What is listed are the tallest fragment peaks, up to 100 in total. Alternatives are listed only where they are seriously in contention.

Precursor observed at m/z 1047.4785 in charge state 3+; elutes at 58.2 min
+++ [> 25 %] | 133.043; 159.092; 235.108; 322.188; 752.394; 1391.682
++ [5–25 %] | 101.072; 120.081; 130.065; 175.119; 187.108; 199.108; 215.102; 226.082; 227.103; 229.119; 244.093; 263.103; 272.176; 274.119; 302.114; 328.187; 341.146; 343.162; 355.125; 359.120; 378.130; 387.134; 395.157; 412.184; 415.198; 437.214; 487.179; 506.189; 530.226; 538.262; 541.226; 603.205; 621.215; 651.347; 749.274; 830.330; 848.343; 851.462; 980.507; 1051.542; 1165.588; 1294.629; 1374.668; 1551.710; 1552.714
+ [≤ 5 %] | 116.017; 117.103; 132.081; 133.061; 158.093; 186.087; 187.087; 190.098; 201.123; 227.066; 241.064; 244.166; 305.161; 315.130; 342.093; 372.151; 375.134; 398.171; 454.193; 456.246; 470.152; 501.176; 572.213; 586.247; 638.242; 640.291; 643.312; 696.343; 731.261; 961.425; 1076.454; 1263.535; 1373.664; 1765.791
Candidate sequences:
1. DFDQDQVIDWIDVC(cam)PENAEVTLTDFR (confidence 99%)
PTMs: carbamidomethylation on C14
Calculated mass: 3139.4081 Da
Precursor mass error: +1.8 ppm
Matched intensity: 88%
Cleavages seen: 21 of 25
Taxon: Equus caballus
Precursor neutral mass: 3139.414 Da
Cleavage: one end was not made by the enzyme
Fragment assignments: y(2) = 322.188, y(12) = 1391.682, imm W = 159.092, imm C(cam) = 133.043, a(2) = 235.108, y(6) = 752.394, int DQ = 244.093, int DW = 302.114, y(7) = 851.462, y(8) = 980.507, imm F = 120.081, b(7) = 848.343, int IDW = 415.198, b(2) = 263.103, int PE = 227.103, y(10) = 1165.588, y(1) = 175.119, int PE-28 = 199.108, y(9) = 1051.542, int PEN = 341.146, int DW-28 = 274.119, y(13) iso1 = 1552.714, y(13) = 1551.710, b(4) = 506.189, b(3) = 378.130, int C(cam)PE = 387.134, int PENAE = 541.226, b(6) = 749.274, int DWID = 530.226, b(5) = 621.215, int DQD = 359.120, int DV-28 = 187.108, imm Q = 101.072, int ID = 229.119, int DQV = 343.162, y(4) = 538.262, int PENA = 412.184, y(11) = 1294.629, y(5) = 651.347, int VID = 328.187, int DQDQ = 487.179, b(7)-18 = 830.330, int DV = 215.102, y(3) = 437.214, b(5)-18 = 603.205, y(1)-17 = 158.093, int C(cam)PEN = 501.176, b(8) = 961.425, y(12)(2+) = 696.343, int QDQ = 372.151, y(12)-18 = 1373.664, y(2)-17 = 305.161, int ENA = 315.130, int DVC(cam) = 375.134, int NA = 186.087, b(9) = 1076.454, int VT = 201.123, b(6)-18 = 731.261, int PENAEV = 640.291, int DQVI = 456.246

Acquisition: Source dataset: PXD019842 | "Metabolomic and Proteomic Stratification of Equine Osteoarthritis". organism=Equus caballus. Sample conditions: material: synovial fluid; extract: native (no depletion). enzyme=trypsin. The measurements were made on Q Exactive.